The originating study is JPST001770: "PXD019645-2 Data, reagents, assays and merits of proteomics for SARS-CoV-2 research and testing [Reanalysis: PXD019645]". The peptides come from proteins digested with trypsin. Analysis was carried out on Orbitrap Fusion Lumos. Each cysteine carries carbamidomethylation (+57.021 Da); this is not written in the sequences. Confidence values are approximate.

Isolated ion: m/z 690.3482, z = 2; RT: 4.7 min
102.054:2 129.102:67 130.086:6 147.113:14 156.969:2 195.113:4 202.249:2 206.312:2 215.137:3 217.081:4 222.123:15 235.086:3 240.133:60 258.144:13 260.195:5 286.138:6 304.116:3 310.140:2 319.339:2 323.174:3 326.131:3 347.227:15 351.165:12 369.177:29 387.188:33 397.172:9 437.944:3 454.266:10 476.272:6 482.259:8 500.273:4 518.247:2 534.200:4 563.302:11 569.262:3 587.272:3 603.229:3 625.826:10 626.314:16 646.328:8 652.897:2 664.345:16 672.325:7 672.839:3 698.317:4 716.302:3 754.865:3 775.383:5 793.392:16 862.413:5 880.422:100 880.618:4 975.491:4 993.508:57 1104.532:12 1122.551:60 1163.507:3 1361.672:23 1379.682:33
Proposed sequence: EKEISETSESLK - near certain, 99%
Molecular formula: C57H98N14O25 | Calculated monoisotopic mass: 1378.6828 Da | Share of listed intensity explained: 78% | Backbone bonds with an ion: 11 of 11 | Precursor neutral mass: 1378.682 Da | Order not shown by the fragments: none
Peak annotations: a1 102.054 | y1-H2O 129.102 | y1-NH3 130.086 | y1 147.113 | internal SE 217.081 | b2-H2O 240.133 | b2 258.144 | y2 260.195 | internal SES 304.116 | y3 347.227 | b3-H2O 369.177 | b3 387.188 | y4 476.272 | b4-H2O 482.259 | b4 500.273 | y5 563.302 | y11 2+ 625.826 | y6 664.345 | y7-H2O 775.383 | y7 793.392 | y8-H2O 862.413 | y8 880.422 | y9-H2O 975.491 | y9 993.508 | y10-H2O 1104.532 | y10 1122.551 | precursor 1379.682